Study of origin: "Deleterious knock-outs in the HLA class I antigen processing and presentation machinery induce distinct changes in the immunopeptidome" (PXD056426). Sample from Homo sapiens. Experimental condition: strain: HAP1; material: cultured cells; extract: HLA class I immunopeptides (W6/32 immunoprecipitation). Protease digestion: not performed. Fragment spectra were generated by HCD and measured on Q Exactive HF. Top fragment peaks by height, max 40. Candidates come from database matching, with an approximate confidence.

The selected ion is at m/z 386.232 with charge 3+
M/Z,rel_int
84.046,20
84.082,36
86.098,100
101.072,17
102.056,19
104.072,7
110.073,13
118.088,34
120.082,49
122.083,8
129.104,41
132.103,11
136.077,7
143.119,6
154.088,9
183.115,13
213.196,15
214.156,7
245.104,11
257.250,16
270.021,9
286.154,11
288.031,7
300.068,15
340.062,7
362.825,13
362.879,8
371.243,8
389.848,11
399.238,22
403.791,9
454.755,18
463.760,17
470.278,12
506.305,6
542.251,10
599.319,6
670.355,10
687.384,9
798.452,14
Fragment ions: 118.088 y1, 286.154 b2, 399.238 b3, 470.278 b4, 599.319 b5, 670.355 b6, 798.452 b7, 463.760 b8++, 454.755 b8-H2O++, 371.243 a3, 84.046 imm(E-H2O), 84.082 imm(K-NH3), 86.098 imm(L/I), 101.072 imm(Q), 102.056 imm(E)
Match: REIAEAKQIV
Confidence: 99%
Other possibilities: none
Chemical formula: C50H89N15O16
Monoisotopic mass: 1155.6612 Da
Backbone bonds with an ion: 8 of 9
Species: Homo sapiens
Order taken from the database: R1-E2